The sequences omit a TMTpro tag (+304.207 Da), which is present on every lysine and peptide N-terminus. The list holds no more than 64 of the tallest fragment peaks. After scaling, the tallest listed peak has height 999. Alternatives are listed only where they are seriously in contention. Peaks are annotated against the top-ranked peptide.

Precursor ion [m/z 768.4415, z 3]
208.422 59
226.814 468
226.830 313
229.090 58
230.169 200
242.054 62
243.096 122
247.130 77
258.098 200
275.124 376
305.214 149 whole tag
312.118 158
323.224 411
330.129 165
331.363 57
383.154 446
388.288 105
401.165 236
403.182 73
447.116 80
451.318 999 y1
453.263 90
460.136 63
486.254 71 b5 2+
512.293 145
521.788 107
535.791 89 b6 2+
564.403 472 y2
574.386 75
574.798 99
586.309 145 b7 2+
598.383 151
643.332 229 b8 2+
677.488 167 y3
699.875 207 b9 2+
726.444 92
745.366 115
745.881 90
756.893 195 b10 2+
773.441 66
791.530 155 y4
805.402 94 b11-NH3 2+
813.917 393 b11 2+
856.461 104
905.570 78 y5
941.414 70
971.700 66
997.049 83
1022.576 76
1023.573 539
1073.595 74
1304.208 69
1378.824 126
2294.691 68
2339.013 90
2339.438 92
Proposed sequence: HHQTYVTNLNNLIK (confident)
Modifications: only the fixed ones
Intensity explained: 36%
Cleavages seen: 9 of 13
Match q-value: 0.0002
Order taken from the database: H1-Y5

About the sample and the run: The peptides come from proteins digested with trypsin. Mass spectrometer used: Orbitrap Fusion Lumos.